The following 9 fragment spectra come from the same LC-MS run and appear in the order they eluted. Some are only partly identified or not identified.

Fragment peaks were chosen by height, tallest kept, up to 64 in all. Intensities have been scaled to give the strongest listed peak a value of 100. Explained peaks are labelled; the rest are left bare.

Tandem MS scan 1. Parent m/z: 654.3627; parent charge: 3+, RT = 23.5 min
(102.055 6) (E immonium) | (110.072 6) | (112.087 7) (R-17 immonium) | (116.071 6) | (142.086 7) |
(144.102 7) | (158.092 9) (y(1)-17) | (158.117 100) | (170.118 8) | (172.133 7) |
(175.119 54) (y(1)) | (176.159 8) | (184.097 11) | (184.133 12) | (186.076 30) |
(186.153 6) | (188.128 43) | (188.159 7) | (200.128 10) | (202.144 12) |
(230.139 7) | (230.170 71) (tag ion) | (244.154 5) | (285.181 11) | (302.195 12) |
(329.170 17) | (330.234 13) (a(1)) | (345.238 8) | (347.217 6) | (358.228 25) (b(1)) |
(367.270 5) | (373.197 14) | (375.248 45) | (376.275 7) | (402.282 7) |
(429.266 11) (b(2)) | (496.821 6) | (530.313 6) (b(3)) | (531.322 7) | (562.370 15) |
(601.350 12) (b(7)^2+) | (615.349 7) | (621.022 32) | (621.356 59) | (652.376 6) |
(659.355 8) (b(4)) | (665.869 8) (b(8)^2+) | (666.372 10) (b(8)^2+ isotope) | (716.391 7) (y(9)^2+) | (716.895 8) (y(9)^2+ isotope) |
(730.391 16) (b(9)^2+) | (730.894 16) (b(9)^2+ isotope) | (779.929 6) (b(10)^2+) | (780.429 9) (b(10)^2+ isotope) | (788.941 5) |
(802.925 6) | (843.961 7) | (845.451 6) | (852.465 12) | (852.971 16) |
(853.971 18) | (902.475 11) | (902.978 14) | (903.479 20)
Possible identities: {"[+229.1629]-QATENAK[+229.1629]EEVK[+100.0160]R": "65%"}
Observed mass: 1960.066 Da

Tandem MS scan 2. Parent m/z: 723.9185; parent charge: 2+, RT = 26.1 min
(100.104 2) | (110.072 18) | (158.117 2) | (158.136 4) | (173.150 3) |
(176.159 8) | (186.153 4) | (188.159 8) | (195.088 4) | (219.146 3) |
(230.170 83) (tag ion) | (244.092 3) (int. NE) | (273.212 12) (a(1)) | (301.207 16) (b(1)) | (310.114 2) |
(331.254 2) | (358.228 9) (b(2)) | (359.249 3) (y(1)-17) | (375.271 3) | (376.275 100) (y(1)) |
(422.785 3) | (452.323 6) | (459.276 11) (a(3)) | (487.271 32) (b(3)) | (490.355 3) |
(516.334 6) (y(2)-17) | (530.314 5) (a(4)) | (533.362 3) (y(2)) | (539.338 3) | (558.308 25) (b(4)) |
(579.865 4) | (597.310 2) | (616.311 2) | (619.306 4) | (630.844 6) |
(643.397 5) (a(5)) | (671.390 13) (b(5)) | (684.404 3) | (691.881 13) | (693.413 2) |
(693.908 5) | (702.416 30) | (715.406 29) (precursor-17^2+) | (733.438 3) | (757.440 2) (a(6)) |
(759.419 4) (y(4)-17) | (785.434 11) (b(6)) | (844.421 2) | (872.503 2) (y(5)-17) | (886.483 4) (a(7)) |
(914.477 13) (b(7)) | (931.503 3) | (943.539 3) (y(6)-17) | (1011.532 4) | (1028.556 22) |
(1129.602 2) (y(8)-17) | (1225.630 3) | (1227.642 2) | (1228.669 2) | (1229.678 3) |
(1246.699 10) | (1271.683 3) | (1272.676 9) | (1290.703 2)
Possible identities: {"[+229.1629]-AGEALNER[+0.9840]K[+229.1629]": "90%"}
Backbone bonds with an ion: 8 of 8
Observed mass: 1445.822 Da

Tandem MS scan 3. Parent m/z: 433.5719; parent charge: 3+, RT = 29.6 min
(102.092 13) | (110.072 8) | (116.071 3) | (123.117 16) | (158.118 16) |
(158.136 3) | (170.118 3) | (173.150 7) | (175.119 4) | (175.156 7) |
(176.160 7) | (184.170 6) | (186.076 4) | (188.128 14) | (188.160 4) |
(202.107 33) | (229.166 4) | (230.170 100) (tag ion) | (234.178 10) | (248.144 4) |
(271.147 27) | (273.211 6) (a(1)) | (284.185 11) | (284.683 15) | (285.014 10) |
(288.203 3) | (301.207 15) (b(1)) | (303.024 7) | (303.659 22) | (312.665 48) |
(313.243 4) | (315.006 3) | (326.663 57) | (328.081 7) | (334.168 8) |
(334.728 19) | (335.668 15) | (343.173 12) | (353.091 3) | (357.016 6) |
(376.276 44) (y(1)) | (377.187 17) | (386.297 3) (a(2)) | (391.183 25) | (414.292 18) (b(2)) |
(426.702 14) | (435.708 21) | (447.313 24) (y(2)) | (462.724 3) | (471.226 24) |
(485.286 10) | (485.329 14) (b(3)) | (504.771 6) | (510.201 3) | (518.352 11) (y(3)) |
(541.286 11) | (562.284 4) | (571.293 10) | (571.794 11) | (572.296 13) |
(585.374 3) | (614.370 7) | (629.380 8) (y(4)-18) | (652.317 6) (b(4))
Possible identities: {"[+229.1629]-ALAEEAAK[+229.1629], carrying a calcium ion in place of two protons (+37.947 Da) at an undetermined site": "90%"}
Protein match: Laminin subunit gamma-1 (Lamc1, P02468)
Position in protein: 1345-1352
Observed mass: 1297.694 Da

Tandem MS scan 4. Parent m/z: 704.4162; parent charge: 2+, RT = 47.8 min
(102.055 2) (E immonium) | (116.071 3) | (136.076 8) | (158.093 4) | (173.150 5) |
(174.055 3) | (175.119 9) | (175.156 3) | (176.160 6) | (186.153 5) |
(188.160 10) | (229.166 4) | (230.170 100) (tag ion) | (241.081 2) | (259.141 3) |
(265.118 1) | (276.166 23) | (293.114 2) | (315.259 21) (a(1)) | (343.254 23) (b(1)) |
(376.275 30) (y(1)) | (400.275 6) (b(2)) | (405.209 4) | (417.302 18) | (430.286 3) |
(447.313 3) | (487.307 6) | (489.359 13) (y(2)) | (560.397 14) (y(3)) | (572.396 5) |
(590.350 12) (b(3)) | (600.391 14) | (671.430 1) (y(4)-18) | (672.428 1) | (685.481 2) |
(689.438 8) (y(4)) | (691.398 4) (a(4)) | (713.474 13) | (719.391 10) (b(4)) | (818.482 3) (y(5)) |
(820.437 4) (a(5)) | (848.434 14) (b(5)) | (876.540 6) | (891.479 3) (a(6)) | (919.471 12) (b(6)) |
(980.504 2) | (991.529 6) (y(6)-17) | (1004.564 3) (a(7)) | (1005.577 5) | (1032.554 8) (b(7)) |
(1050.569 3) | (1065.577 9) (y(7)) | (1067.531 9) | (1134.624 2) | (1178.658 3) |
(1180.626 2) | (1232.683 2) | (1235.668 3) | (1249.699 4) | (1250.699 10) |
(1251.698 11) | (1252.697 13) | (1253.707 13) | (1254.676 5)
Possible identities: {"[+229.1629]-LGW[+3.9949]EEALK[+229.1629]": "90%"}
Backbone bonds with an ion: 7 of 7
Protein match: Nebulin (Neb, A0A571BF58)
Position in protein: 2269-2276
Observed mass: 1406.818 Da

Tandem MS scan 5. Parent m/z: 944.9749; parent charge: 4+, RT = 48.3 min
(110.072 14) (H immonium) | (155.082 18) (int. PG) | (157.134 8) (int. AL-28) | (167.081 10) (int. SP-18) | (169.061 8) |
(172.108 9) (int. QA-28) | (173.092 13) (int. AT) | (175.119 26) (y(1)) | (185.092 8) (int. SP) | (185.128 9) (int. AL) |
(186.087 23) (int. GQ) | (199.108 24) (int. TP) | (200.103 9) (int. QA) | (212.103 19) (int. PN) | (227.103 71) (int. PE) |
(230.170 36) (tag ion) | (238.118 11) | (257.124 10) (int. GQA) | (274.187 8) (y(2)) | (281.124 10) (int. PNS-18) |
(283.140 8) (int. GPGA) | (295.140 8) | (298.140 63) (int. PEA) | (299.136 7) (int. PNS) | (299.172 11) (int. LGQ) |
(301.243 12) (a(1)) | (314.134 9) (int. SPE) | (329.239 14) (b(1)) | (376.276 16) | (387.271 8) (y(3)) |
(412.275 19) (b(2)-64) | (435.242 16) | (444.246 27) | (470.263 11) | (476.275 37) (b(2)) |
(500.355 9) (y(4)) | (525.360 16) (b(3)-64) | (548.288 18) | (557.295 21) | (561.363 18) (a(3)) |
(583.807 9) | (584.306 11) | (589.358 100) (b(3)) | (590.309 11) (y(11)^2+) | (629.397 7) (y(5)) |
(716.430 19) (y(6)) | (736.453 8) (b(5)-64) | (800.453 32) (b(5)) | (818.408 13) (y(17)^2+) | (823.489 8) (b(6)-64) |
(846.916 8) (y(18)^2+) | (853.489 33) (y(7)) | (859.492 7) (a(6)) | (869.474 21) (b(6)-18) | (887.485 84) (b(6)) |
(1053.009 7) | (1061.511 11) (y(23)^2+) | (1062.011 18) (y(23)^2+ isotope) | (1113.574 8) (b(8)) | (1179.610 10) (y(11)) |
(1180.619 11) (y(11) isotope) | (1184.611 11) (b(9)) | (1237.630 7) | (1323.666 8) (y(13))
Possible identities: {"[+229.1629]-VM[+15.9949]LPNSPEALGQATPGTSSGPGASSGPGGDHSELIVR as its M+1 isotope": "98%"}
Backbone bonds with an ion: 19 of 36
Protein match: Elongation factor 1-delta (Eef1d, Q91VK2)
Position in protein: 42-78
Observed mass: 3775.870 Da (M+1 peak)

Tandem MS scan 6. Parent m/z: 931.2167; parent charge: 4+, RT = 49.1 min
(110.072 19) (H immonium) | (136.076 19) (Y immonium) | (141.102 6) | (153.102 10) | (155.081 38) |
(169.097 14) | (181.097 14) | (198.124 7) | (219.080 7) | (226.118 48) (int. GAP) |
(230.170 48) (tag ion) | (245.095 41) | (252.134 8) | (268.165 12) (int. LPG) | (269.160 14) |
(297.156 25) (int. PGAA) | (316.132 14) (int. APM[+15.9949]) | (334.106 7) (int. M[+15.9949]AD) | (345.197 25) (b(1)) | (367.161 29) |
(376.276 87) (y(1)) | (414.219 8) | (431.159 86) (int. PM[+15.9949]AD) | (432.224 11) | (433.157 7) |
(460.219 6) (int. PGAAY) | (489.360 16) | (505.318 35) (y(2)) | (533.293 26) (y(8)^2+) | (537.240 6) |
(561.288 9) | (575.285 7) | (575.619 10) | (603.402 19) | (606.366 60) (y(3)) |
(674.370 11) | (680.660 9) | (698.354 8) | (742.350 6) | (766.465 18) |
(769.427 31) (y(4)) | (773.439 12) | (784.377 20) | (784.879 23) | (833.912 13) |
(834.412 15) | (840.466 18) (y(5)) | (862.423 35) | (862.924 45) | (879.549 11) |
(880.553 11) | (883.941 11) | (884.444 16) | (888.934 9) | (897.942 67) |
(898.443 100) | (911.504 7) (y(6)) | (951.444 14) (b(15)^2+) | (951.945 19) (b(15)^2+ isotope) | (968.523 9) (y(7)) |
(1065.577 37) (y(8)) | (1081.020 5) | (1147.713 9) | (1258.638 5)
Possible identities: {"[+229.1629]-DC[+57.0215]FIVYQGH[+15.9949]HGDVGAPM[+15.9949]ADVILPGAAYTEK[+229.1629]": "15%", "[+229.1629]-DC[+57.0215]FIVYQGHH[+15.9949]GDVGAPM[+15.9949]ADVILPGAAYTEK[+229.1629]": "15%"}
Observed mass: 3720.838 Da

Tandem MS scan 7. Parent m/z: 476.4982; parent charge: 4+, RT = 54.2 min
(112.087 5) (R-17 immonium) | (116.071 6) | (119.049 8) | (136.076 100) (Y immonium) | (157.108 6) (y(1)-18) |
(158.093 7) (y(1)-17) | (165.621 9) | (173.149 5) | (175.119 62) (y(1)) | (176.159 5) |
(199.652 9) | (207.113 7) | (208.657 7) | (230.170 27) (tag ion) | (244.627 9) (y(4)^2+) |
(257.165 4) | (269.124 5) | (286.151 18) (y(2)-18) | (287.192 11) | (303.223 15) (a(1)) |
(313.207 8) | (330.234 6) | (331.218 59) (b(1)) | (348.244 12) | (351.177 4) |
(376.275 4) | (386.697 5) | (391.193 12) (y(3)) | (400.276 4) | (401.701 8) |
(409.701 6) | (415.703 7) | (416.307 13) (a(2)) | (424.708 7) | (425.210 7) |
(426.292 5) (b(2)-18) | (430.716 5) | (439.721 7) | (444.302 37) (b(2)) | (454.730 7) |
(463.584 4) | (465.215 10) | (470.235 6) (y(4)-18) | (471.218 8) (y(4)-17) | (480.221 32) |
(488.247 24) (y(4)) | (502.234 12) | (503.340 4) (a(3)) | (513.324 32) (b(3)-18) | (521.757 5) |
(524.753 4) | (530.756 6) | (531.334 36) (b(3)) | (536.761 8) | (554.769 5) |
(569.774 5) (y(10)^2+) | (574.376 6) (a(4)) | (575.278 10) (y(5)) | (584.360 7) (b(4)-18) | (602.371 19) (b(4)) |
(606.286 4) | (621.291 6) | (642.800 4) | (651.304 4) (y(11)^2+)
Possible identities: {"[+229.1629]-TISAYAELVISPSER plus a calcium ion in place of two protons (+37.947 Da), site not determined": "90%"}
Protein match: Titin (Ttn, A2ASS6)
Position in protein: 15234-15248
Observed mass: 1901.964 Da

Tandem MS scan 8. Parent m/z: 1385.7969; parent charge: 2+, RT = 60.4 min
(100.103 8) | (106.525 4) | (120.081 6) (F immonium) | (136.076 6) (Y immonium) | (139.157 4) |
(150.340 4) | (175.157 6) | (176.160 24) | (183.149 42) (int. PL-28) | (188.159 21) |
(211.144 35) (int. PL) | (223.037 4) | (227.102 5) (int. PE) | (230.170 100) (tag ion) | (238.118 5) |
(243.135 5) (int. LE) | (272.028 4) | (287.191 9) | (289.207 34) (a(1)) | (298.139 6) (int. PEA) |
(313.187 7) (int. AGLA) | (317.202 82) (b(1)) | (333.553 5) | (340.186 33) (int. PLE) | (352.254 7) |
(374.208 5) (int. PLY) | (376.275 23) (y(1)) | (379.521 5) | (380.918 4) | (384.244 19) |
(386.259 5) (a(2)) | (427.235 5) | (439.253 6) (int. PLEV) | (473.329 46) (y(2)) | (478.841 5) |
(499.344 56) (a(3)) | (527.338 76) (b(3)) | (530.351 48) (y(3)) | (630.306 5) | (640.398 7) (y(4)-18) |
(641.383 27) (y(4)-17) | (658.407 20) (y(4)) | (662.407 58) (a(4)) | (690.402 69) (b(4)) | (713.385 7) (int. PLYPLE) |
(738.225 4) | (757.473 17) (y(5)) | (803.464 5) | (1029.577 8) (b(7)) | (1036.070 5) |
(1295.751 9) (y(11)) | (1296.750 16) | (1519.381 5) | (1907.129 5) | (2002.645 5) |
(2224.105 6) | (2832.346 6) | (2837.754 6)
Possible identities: {"[+229.1629]-SPLYPLEVSFLPEAGLAVQGPK[+229.1629]": "90%"}
Backbone bonds with an ion: 10 of 21
Protein match: Nascent polypeptide-associated complex subunit alpha, muscle-specific form (Naca, P70670)
Position in protein: 718-739
Observed mass: 2769.579 Da

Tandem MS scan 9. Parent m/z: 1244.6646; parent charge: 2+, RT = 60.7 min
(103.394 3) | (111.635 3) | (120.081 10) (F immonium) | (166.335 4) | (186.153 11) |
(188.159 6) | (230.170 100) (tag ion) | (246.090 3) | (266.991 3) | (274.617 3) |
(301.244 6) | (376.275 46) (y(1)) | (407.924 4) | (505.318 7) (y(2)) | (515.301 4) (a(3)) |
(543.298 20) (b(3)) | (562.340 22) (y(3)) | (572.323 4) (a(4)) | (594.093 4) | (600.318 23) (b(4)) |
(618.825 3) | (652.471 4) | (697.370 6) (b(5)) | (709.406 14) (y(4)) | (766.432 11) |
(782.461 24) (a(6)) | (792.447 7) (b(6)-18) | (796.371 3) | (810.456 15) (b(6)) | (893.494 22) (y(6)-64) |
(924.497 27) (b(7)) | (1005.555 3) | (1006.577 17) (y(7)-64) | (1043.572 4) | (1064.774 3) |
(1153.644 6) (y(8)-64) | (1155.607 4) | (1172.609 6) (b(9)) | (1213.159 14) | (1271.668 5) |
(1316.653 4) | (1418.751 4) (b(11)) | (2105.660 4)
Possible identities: {"[+229.1629]-EAP[+15.9949]GPINFTVFLTM[+15.9949]FGEK[+229.1629]": "70%"}
Observed mass: 2487.315 Da

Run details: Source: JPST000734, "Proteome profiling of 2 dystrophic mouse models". Sample: Mus musculus. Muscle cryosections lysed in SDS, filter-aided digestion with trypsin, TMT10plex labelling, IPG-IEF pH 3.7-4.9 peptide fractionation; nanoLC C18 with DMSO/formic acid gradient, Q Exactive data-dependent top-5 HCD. Recorded for this sample: strain: C57BL/6 background; material: tibialis anterior muscle; health: mixed: healthy and Duchenne muscular dystrophy models; multiplexed genotypes: wild type, mdx, mdx52 (3 mice each); fraction: IEF fraction 52. Digestion of the proteins employed trypsin. Mass spectrometer: Q Exactive. Fragmentation method: HCD.